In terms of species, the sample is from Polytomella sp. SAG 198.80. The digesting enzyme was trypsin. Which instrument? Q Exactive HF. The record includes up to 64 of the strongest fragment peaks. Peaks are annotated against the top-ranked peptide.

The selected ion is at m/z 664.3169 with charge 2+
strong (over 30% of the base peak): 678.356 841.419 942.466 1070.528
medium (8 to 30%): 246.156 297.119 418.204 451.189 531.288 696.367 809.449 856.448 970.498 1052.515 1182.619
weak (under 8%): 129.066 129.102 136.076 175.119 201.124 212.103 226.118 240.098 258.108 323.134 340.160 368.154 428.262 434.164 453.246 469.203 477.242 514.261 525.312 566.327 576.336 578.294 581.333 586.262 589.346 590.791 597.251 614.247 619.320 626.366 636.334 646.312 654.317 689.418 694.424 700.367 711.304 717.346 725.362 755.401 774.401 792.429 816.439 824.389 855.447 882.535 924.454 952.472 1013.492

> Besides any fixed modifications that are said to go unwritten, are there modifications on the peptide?
Modifications to report: none.

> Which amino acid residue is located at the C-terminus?
Arginine, symbol R.

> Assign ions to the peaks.
175.119  y1
246.156  y2
418.204  y4
531.288  y5
678.356  y6
841.419  y7
942.466  y8
1070.528  y10
258.108  b2
514.261  y5-NH3
824.389  y7-NH3
924.454  y8-H2O
1052.515  y10-H2O
590.791  y11-H2O^2
240.098  b2-H2O
297.119  b3-H2O
368.154  b4-H2O
469.203  b5-H2O
129.066  int(GA)
136.076  immonium Y

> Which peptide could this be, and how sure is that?
EQGATYFLGDAR
Confidence in the match: 0.99

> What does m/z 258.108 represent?
The signal at m/z 258.108 is annotated b2: the first 2 residues (EQ), charge 1+.